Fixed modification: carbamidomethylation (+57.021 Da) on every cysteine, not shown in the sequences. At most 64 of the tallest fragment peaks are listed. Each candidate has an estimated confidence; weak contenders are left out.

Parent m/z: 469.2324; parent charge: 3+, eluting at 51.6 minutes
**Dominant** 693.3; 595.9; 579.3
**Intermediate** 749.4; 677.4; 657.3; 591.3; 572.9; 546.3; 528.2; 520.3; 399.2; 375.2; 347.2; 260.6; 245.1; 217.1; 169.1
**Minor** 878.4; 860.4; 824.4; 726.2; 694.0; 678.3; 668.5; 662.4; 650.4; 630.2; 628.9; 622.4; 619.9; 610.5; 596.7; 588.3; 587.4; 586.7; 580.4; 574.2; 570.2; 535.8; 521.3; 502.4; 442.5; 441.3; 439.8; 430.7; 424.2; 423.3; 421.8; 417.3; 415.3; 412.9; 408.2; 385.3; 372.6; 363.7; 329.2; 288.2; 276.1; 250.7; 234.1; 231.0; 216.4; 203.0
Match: MVSPIESAEDLSK - 0.99
Molecular formula: C59H100N14O23S
Calculated mass: 1404.6806 Da
Precursor error: -3.7 ppm
Bonds covered: 8 of 12
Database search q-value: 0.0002
Order taken from the database: M1-V2, S3-P4, E9-D10, S12-K13
Peak annotations:
* 234.1 = y_2
* 347.2 = y_3
* 591.3 = y_5
* 662.4 = y_6
* 749.4 = y_7
* 375.2 = y_7++
* 878.4 = y_8
* 439.8 = y_8++
* 588.3 = y_11++
* 415.3 = b_4
* 528.2 = b_5
* 657.3 = b_6
* 372.6 = b_7++
* 408.2 = b_8++
* 586.7 = b_11++
* 217.1 = y_2-NH3
* 860.4 = y_8-H2O
* 535.8 = y_10-H2O++
* 579.3 = y_11-H2O++
* 628.9 = y_12-H2O++
* 399.2 = b_8-H2O++

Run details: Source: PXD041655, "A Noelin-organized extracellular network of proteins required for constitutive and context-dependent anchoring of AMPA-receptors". The study's record names Mus musculus and Rattus norvegicus. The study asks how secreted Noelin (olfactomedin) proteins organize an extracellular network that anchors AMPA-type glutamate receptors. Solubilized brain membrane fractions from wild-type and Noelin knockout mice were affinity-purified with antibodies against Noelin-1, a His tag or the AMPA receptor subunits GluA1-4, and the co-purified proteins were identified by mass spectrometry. Experimental condition: method: Orbitrap Elite, nanoLC-MS/MS, CID top-10, positive; genotype: wild type; treatment: affinity purification with anti-GluA1-4 antibody mix. The proteins were cleaved with trypsin. Dissociation method: CID. MS2 resolution: low (0.5 m/z tolerance).